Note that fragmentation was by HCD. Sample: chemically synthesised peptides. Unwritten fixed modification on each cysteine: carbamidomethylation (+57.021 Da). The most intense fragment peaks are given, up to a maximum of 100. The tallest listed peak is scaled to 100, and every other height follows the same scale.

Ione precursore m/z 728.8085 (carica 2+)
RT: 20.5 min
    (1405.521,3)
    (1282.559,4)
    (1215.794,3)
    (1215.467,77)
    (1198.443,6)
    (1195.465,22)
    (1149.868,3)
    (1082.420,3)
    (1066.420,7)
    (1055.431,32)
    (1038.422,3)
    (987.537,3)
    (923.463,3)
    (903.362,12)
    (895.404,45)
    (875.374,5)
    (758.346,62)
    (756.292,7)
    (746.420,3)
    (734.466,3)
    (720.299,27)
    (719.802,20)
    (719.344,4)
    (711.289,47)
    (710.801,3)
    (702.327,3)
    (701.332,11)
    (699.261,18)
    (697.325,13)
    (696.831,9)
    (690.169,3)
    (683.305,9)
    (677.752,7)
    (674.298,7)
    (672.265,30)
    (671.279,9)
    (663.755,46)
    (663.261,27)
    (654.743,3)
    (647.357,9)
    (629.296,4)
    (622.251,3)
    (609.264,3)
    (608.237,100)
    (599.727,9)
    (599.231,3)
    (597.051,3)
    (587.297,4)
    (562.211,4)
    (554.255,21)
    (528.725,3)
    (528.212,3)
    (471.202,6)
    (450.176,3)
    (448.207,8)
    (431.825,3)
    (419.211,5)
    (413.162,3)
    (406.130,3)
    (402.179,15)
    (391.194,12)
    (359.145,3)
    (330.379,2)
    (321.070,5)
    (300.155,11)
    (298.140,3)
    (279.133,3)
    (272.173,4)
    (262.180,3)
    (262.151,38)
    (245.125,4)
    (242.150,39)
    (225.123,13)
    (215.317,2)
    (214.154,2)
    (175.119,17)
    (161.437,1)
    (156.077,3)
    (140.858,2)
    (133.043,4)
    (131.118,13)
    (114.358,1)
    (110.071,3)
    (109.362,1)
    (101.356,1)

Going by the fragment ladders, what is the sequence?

For the precursor at m/z 728.8085 in charge state 2+, the neutral mass is 1455.602 Da.

y series, reading in from the C-terminus, initial value water plus a proton (19.018):
y1 175.119: +156.101 = R
y2 262.151: +87.032 = S
y3 391.194: +129.043 = E
y4 554.255: +163.061 = Y
y5 701.332: +147.077 = F
y6 758.346: +57.014 = G
y7 895.404: +137.058 = H
y8 1055.431: +160.027 = C(+57.02)
y9 1215.467: +160.036 = C(+57.02)
From the final y ion to the whole peptide (MH+): 241.14 = perhaps L/I + Q (order unknown)

The b series goes from the N-terminus, and its starting value is a proton (1.007):
b2 242.150: +241.143 = perhaps L/I + Q (order unknown)
b3 402.179: +160.029 = C(+57.02)
b4 562.211: +160.032 = C(+57.02)
b6 756.292: +194.081 = perhaps G + H (order unknown)
b7 903.362: +147.070 = F
b8 1066.420: +163.058 = Y
b9 1195.465: +129.045 = E
From the last b ion to the whole peptide (MH+, less water): 243.13 = perhaps D + K, or R + S (order unknown)

What the steps support is [241.143 Da]CCHGFYESR; they leave the rest open.

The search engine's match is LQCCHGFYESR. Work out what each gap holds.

Gap 241.143 -> LQ (241.143)
Peptide mass: 1455.602 Da (calculated).

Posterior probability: 0.99
Matched peaks: 110.071 -> Imm-H, 133.043 -> Imm-C(cam), 175.119 -> y1, 214.154 -> a2, 225.123 -> b2-17, 242.150 -> b2, 245.125 -> y2-17, 262.151 -> y2, 321.070 -> internal CC, 391.194 -> y3, 402.179 -> b3, 448.207 -> y7^2+, 554.255 -> y4, 562.211 -> b4, 599.231 -> y9-18^2+, 599.727 -> y9-17^2+, 608.237 -> y9^2+, 663.261 -> y10-18^2+, 663.755 -> y10-17^2+, 672.265 -> y10^2+, 701.332 -> y5, 719.802 -> prec-18^2+, 720.299 -> prec-17^2+, 756.292 -> b6, 758.346 -> y6, 895.404 -> y7, 903.362 -> b7, 1038.422 -> a8, 1055.431 -> y8, 1066.420 -> b8, 1195.465 -> b9, 1198.443 -> y9-17, 1215.467 -> y9